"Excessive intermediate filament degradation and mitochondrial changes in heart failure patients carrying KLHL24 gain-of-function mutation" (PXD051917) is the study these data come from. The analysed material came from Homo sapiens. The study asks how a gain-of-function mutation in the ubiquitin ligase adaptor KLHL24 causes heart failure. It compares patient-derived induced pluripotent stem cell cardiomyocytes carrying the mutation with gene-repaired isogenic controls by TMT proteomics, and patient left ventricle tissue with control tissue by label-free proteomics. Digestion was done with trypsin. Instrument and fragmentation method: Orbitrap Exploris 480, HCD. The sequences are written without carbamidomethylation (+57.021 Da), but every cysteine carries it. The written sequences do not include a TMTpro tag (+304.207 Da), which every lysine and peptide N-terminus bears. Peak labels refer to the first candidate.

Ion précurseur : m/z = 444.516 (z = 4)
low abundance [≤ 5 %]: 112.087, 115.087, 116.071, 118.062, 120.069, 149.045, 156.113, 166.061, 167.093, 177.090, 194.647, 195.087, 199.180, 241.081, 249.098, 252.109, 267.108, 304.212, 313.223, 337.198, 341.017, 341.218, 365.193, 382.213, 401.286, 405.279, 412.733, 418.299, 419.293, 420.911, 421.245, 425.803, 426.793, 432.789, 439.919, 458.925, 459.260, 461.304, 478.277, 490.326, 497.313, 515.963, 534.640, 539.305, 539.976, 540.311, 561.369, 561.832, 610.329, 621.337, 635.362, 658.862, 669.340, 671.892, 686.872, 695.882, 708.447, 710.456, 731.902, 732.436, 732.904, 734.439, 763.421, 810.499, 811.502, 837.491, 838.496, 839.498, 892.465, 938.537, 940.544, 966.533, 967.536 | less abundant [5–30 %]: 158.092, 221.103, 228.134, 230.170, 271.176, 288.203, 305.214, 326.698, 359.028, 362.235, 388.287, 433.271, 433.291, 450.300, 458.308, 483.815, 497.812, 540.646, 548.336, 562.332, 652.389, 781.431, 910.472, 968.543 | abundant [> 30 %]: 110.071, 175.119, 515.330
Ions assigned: y1 +R (175.119) | y2 +I (288.203) | y3 +L (401.286) | y4 +G (458.308) | y5 +G (515.330) | y6 +H (652.389) | y6(2+) (326.698) | y7 +E (781.431) | y8 +E (910.472) | y9(2+) +K (671.892) | b1 +G (362.235) | b2 +A (433.271) | b3(2+) +K (433.291) | b4(2+) +E (497.812) | b5(2+) +E (562.332) | b6(3+) +H (420.911) | b7(3+) +G (439.919) | b8(3+) +G (458.925) | y1-17 (158.092) | y2-17 (271.176) | y6-17 (635.362) | y7-18 (763.421) | y7-18(2+) (382.213) | y8-18 (892.465) | a2 (405.279) | int(HG-28) (167.093) | int(HG) (195.087) | int(GGL) (228.134) | int(EH-18) (249.098) | int(HGG) (252.109) | int(EH) (267.108) | int(GGLI) (341.218) | int(HGGL) (365.193) | imm. H (110.071) | imm. R-17 (112.087) | cleaved tag (305.214) | b6(3+)+i (421.245) | b8(3+)+i (459.260)
Plausible peptides:
* GAKEEHGGLIR	99%
Modified residues: only the fixed ones; Molecular formula: C65[13C]14H133N19[15N]4O22; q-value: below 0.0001; Source protein: Splicing factor U2AF 65 kDa subunit (U2AF2, P26368); Position in protein: 68-78; Taxon: Homo sapiens; Stretches of unproven order: none